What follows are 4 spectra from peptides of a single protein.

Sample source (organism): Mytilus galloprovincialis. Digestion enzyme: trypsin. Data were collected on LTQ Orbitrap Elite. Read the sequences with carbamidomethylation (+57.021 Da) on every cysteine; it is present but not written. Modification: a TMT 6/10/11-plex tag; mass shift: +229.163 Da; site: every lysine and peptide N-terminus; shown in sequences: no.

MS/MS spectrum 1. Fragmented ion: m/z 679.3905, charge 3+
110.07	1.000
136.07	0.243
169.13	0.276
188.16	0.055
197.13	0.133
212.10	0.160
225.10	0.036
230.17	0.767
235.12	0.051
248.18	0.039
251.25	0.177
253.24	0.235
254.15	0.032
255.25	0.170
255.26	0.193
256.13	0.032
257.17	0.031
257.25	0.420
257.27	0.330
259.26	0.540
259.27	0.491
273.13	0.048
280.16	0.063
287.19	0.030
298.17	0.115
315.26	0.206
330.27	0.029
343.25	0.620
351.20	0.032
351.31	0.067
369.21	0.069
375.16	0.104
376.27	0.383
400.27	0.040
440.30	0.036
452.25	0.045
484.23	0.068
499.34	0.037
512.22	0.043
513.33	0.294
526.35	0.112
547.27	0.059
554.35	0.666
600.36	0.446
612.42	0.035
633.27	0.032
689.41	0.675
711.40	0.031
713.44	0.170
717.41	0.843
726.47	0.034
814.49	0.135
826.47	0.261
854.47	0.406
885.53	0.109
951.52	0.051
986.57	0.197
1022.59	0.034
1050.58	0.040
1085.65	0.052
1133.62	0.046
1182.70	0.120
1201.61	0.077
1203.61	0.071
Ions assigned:
- 376.27: y1
- 513.33: y2
- 257.17: y2(2+)
- 600.36: y3
- 713.44: y4
- 814.49: y5
- 885.53: y6
- 986.57: y7
- 1085.65: y8
- 1182.70: y9
- 343.25: b1
- 440.30: b2
- 554.35: b3
- 717.41: b4
- 854.47: b5
- 951.52: b6
- 1050.58: b7
- 1133.62: b8-H2O
- 315.26: a1
- 526.35: a3
- 689.41: a4
- 826.47: a5
- 1022.59: a7
- 169.13: int(PV-CO)
- 197.13: int(PV)
- 212.10: int(PN)
- 225.10: int(SH)
- 235.12: int(HP)
- 280.16: int(PVT-H2O)
- 298.17: int(PVT)
- 369.21: int(PVTA)
- 375.16: int(PNY)
- 512.22: int(PNYH)
- 110.07: Imm-H
- 136.07: Imm-Y
- 230.17: tag ion
ID: LPNYHPVTATLSHK
ID confidence: 0.99
Runners-up: nothing close
Likely interfering peptide: GLVLNPCNSR/2 at m/z 679.87, with b2 400.27, b3 499.34, b4 612.42, y5 633.27, b5 726.47

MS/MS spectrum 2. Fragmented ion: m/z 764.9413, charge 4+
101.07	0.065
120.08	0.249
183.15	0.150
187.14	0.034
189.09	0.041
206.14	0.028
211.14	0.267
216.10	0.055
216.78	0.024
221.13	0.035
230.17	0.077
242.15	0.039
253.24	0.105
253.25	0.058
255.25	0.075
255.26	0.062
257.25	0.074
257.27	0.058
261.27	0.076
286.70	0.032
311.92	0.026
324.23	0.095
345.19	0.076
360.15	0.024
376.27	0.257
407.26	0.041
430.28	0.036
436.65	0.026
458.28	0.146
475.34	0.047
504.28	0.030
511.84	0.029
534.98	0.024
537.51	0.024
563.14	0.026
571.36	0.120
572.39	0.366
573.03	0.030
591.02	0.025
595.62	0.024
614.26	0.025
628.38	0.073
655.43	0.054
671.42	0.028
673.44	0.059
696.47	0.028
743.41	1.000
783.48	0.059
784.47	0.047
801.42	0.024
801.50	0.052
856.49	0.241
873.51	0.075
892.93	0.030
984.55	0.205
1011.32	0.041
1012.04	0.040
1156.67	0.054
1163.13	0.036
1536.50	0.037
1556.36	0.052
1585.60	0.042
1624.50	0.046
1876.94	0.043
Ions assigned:
- 376.27: y1
- 475.34: y2
- 572.39: y3
- 286.70: y3(2+)
- 673.44: y4
- 801.50: y5
- 345.19: b1
- 458.28: b2
- 571.36: b3
- 628.38: b4
- 743.41: b5
- 856.49: b6
- 984.55: b7
- 655.43: y4-H2O
- 783.48: y5-H2O
- 784.47: y5-NH3
- 1156.67: y9-NH3
- 430.28: a2
- 183.15: int(PL-CO)
- 189.09: int(TS)
- 211.14: int(PL)
- 216.10: int(SQ)
- 242.15: int(LQ)
- 324.23: int(PLI)
- 101.07: Imm-Q
- 120.08: Imm-F
- 230.17: tag ion
ID: DIIGDLQFTSQPLILSATLQTPVK
ID confidence: 0.99
Runners-up: nothing close

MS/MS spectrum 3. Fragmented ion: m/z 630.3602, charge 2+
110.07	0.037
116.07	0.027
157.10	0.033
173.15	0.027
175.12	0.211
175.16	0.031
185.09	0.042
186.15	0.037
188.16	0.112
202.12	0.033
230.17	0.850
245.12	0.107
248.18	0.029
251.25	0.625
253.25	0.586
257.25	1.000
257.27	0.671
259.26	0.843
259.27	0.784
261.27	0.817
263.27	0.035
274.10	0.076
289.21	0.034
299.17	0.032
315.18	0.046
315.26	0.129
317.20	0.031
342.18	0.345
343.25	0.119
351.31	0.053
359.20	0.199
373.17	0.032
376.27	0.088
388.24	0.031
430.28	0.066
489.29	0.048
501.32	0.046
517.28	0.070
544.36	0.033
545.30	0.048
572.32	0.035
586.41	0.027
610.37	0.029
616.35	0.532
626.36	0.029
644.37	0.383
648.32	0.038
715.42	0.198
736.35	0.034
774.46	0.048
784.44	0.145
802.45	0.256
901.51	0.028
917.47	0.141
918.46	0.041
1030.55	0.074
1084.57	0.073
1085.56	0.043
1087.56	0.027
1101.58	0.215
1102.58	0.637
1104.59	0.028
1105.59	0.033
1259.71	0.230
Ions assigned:
- 175.12: y1
- 359.20: y3
- 545.30: y5
- 644.37: y6
- 917.47: y9
- 343.25: b1
- 430.28: b2
- 501.32: b3
- 616.35: b4
- 715.42: b5
- 802.45: b6
- 901.51: b7
- 245.12: y2-NH3
- 342.18: y3-NH3
- 626.36: y6-H2O
- 784.44: b6-H2O
- 315.26: a1
- 774.46: a6
- 1259.71: precursor
- 274.10: int(SAD)
- 373.17: int(SADV)
- 230.17: tag ion
ID: LSADVSVPSR
ID confidence: 0.99
Runners-up: nothing close

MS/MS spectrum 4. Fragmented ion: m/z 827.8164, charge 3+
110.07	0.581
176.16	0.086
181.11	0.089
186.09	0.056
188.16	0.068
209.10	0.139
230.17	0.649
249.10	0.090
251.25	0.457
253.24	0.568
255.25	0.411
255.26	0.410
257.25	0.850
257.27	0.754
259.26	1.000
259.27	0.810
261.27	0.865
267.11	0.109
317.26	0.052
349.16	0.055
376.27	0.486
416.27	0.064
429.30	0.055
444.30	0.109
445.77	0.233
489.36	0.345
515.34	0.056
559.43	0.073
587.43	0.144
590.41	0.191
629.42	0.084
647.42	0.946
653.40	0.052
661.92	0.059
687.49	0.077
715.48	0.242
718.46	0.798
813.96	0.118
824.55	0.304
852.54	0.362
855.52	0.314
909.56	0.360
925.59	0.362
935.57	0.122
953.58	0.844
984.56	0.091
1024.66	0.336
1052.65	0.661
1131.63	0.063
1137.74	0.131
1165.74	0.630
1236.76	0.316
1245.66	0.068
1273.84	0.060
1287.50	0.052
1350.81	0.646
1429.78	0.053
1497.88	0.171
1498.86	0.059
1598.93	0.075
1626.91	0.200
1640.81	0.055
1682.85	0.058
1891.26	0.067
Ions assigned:
- 376.27: y1
- 489.36: y2
- 590.41: y3
- 647.42: y4
- 718.46: y5
- 855.52: y6
- 984.56: y7
- 1131.63: y8
- 1245.66: y9
- 1429.78: y11
- 587.43: b1
- 715.48: b2
- 852.54: b3
- 953.58: b4
- 1052.65: b5
- 1165.74: b6
- 1236.76: b7
- 1350.81: b8
- 1497.88: b9
- 1626.91: b10
- 813.96: b10(2+)
- 629.42: y4-H2O
- 935.57: b4-H2O
- 559.43: a1
- 687.49: a2
- 824.55: a3
- 925.59: a4
- 1024.66: a5
- 1137.74: a6
- 1598.93: a10
- 181.11: int(HA-CO)
- 186.09: int(AN)
- 209.10: int(HA)
- 249.10: int(EH-H2O)
- 267.11: int(EH)
- 110.07: Imm-H
- 230.17: tag ion
ID: KQHTVLANFEHAGTLK
ID confidence: 0.99
Runners-up: nothing close

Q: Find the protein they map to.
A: Vitellinogen open beta-sheet domain-containing protein (MGAL_10B011716, A0A8B6HL13).